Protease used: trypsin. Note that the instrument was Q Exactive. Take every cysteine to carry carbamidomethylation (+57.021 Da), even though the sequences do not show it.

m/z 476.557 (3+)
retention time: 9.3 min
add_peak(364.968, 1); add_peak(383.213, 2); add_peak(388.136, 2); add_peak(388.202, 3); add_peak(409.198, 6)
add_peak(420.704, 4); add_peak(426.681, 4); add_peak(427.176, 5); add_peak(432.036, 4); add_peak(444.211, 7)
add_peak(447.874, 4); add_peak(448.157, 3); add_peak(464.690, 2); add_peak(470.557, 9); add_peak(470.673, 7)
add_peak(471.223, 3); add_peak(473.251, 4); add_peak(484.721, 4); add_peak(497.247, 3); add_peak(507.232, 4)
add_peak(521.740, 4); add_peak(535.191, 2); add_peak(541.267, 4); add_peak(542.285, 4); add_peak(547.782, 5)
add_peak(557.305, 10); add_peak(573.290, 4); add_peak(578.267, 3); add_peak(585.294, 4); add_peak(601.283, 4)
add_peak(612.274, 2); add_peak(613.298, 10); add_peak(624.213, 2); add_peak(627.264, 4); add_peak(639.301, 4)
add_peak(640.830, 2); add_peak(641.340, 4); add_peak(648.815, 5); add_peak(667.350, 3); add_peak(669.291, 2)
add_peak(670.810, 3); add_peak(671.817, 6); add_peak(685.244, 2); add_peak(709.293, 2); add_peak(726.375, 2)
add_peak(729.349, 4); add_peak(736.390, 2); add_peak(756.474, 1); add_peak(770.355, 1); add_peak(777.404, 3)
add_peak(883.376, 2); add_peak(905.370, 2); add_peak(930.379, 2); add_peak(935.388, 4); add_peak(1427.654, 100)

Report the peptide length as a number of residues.
Residue count: 14.

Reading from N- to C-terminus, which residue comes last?
Arginine, R.

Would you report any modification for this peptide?
Nope.

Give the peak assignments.
557.305  y5
729.349  y7 +GD
541.267  y10++ +HSK
613.298  y12++ +GS
409.198  y12+++
670.810  y13++ +D
464.690  b10++
627.264  b13++ +IPD
427.176  b9-H2O++

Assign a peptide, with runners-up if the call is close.
SDGSHSKGDGIPDR
Est. probability: 99%